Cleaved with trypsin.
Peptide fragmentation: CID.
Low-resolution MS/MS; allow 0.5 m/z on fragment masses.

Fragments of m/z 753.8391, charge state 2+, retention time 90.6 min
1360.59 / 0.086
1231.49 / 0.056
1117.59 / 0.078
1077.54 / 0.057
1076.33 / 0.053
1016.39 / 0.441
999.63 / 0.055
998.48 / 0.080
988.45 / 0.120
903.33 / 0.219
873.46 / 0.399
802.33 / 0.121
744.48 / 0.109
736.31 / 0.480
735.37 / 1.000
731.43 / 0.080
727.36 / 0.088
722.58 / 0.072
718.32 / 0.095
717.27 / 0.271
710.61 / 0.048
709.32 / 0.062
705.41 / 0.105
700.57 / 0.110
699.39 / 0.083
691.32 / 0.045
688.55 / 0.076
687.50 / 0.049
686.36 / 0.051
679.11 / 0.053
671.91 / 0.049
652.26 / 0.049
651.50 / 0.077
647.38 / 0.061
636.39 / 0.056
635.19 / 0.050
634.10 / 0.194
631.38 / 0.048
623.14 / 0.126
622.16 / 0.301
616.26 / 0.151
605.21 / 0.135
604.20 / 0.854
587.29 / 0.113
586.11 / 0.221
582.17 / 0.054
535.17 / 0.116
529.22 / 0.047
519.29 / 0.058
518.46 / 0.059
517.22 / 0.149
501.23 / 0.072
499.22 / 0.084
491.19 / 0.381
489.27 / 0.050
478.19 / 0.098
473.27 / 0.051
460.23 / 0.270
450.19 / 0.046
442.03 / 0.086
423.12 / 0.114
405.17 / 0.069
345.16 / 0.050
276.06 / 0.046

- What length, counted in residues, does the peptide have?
  Residue count: 13.

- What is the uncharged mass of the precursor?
  In daltons, 1505.664, from (m/z − 1.00728) × 2.

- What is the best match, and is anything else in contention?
  1) EQNFDPATITNEQ | 99%

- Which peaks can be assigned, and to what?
  276.06	y_2
473.27	y_4-H2O
491.19	y_4
501.23	b_4-H2O
604.20	y_5
605.21	y_5 isotope
616.26	b_5-H2O
634.10	b_5
635.19	b_5 isotope
705.41	y_6
731.43	b_6
802.33	b_7
873.46	y_8
903.33	b_8
988.45	y_9
998.48	b_9-H2O
999.63	b_9-H2O isotope
1016.39	b_9
1360.59	b_12

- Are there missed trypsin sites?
  None.

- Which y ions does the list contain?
  y2, y4, y5, y6, y8 and y9.